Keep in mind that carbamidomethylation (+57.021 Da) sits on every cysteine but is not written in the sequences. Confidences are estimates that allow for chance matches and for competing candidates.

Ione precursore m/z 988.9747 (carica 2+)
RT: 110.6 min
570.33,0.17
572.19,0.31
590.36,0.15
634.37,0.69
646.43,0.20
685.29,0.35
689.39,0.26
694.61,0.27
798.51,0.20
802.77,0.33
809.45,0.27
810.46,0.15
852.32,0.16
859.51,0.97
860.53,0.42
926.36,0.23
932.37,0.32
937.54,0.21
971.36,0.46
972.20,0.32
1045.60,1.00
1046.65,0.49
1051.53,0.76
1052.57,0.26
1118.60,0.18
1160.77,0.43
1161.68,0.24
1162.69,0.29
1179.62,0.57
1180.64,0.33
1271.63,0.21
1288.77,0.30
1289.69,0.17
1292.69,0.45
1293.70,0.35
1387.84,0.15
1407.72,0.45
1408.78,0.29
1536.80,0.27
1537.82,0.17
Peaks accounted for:
646.43 y5
809.45 y6 +Y
937.54 y7 +Q
1051.53 y8 +N
1179.62 y9 +Q
590.36 y9^2
1292.69 y10 +L
1407.72 y11 +D
1536.80 y12 +E
570.33 b5
685.29 b6 +D
798.51 b7 +L
926.36 b8 +Q
810.46 y6 M+1
1052.57 y8 M+1
1180.64 y9 M+1
1293.70 y10 M+1
1408.78 y11 M+1
1537.82 y12 M+1
Shortlist:
  PTELEDLQNQYEELQK: 99%
PTMs: none
Calculated monoisotopic mass: 1975.9375 Da
Mass error: -1.3 ppm
Explained intensity: 42%
Cleavages seen: 8 of 15
Organism: Staphylococcus aureus
Precursor neutral mass: 1975.935 Da
Stretches of unproven order: P1-L4, E12-K16

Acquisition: This sample is of Staphylococcus aureus subsp. aureus str. Newman origin. The digest was prepared with trypsin. Precursor fragmentation: CID. Fragment tolerance: 0.5 m/z.